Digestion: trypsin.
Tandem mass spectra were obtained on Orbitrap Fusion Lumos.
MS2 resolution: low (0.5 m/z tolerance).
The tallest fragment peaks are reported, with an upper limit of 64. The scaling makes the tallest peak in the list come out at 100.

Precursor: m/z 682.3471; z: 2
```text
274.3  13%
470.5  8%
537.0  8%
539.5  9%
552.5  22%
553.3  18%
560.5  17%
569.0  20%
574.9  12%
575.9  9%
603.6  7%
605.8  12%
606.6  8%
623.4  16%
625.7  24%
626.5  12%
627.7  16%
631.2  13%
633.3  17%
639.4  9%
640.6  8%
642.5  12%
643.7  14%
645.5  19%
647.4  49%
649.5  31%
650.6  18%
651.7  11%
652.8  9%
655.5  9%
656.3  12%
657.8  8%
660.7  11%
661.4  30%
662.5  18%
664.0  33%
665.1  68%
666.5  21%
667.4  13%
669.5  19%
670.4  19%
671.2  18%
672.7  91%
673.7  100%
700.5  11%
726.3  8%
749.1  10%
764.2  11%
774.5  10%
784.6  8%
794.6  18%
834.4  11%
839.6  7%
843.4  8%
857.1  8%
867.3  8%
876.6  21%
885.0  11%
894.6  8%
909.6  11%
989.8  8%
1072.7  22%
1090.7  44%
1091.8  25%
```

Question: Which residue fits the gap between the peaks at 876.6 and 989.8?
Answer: Measured gap 113.2 versus residue mass 113.1: a match to leucine or isoleucine (L/I).

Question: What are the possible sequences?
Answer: LFNLDKEDDVR (confident)

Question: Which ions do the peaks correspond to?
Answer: 274.3 is y2 +VR, 633.3 is y5 +EDD, 876.6 is y7 +DK, 989.8 is y8 +L, 552.5 is y9 2+ +N, 603.6 is b5, 1090.7 is b9, 470.5 is b4-H2O, 1072.7 is b9-H2O, 673.7 is prec-H2O 2+, 1091.8 is b9 M+1

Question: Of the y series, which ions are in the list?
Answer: y2, y5, y7, y8 and y9.